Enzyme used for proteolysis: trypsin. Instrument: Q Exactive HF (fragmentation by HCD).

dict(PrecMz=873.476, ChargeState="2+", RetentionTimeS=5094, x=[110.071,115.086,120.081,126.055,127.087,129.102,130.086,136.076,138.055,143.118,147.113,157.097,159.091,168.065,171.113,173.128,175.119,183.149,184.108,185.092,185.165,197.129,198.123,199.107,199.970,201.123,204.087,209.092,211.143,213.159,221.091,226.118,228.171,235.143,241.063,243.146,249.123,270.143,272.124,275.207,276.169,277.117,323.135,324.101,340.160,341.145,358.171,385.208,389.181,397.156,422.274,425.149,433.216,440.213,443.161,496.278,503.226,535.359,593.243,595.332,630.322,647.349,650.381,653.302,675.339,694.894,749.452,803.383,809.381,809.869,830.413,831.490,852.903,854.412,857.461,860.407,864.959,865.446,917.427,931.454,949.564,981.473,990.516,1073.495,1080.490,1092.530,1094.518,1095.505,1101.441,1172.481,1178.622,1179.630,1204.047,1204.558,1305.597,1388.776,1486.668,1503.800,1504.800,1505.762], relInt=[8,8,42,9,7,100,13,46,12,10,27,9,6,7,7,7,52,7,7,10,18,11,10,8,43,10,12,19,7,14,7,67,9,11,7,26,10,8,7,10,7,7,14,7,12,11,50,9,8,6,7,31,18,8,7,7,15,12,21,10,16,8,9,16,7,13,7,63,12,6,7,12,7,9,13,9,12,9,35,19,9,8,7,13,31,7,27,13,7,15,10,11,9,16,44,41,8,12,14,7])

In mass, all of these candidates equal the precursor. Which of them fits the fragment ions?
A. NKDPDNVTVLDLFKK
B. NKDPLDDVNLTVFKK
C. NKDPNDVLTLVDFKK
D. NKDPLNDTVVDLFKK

Answer: D
How many b and y ions match? 10 for A, 9 for B, 9 for C and 12 for D.

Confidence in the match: 99%
Identified fragments: {"y1": 147.11, "y2": 275.21, "y3": 422.27, "y4": 535.36, "y5": 650.38, "y6": 749.45, "y8": 949.56, "y12": 1388.78, "y12²⁺": 694.89, "y13": 1503.80, "b2": 243.15, "b3": 358.17, "y1-H2O": 129.10, "y1-NH3": 130.09, "y7-NH3": 831.49, "b2-NH3": 226.12, "b3-H2O": 340.16, "b3-NH3": 341.15, "parent-NH3²⁺": 864.96, "int DPLN": 440.21, "immonium F": 120.08, "y13 M+1": 1504.80}